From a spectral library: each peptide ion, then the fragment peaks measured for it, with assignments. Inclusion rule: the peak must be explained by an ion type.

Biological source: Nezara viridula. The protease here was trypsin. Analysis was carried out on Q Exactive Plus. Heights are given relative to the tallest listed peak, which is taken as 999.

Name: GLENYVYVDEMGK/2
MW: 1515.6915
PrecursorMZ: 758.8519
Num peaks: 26
129.102 153 y1-H2O
136.076 203 immonium Y
143.118 611 a2
147.113 141 y1
171.113 399 b2
204.134 133 y2
226.082 141 EN-H2O internal
244.093 172 EN internal
250.120 79 NY-CO internal
278.114 78 NY internal
300.155 90 b3
335.176 173 y3
357.177 83 LEN internal
389.144 111 ENY-H2O internal
397.172 74 b4-NH3
407.156 89 ENY internal
464.218 172 y4
507.208 86 YVDE internal
560.237 126 b5-NH3
577.261 144 b5
579.244 341 y5
678.312 268 y6
841.375 999 y7
940.443 673 y8
1103.504 240 y9
1217.551 213 y10
Confidence: 0.99

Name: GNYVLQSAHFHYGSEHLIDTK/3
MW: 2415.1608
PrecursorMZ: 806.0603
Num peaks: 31
172.071 545 b2
230.149 67 y2-H2O
235.143 142 YV-CO internal
248.160 590 y2
263.138 99 YV internal
307.140 134 a3
335.134 999 b3
363.187 209 y3
406.209 112 a4
417.176 126 b4-NH3
434.203 263 b4
476.271 155 y4
589.355 76 y5
726.416 100 y6
792.382 156 y13++
827.899 102 y14++
871.416 393 y15++
926.440 170 y16-H2O++
926.937 408 y16-NH3++
935.445 242 y16++
982.978 128 y17-H2O++
991.988 986 y17++
999.504 272 y9
1041.524 405 y18++
1085.009 126 b19++
1085.510 191 b19++ isotope
1123.052 134 y19++
1123.555 202 y19++ isotope
1162.571 197 y10
1299.635 188 y11
1446.702 116 y12
Confidence: 0.99

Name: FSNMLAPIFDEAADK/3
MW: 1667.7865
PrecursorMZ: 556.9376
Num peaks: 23
120.081 739 immonium F
129.102 119 y1-H2O
130.086 73 y1-NH3
147.113 118 y1
183.149 413 PI-CO internal
211.144 219 PI internal
262.141 102 y2
333.123 70 SNM internal
349.149 131 b3
359.175 73 NML internal
404.214 102 y4
446.200 84 y8-NH3++
463.185 109 FDEA internal
480.188 75 b4
503.247 316 y9++
515.249 67 y5-H2O
533.257 276 y5
647.288 76 b6-NH3
648.282 363 y6
664.309 138 b6
795.354 999 y7
908.428 233 y8
1005.488 265 y9
Confidence: 0.99